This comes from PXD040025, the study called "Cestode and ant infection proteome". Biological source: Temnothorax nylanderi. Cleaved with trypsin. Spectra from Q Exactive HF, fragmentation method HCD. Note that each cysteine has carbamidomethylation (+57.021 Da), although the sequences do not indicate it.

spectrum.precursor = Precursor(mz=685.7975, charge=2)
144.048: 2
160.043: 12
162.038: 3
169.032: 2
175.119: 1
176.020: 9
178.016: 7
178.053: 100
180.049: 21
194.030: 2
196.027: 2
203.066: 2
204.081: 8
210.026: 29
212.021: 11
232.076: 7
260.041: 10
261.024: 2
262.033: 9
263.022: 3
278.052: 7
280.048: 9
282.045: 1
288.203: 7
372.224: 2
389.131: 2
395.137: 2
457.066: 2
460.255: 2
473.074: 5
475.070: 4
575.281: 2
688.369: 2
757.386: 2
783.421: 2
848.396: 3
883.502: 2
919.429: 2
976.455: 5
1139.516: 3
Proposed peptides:
1. CAYGACIDGDLR: 0.90
Error: +3.6 ppm
Bonds covered: 9 of 11
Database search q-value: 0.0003
From protein: Modular serine protease-like (LOC112455805, A0A6J1PX25)
Order taken from the database: C1-A2, G9-D10
Annotation: 175.119 y(1), 288.203 y(2), 460.255 y(4), 575.281 y(5), 688.369 y(6), 848.396 y(7), 919.429 y(8), 976.455 y(9), 1139.516 y(10), 232.076 b(2), 395.137 b(3), 204.081 a(2)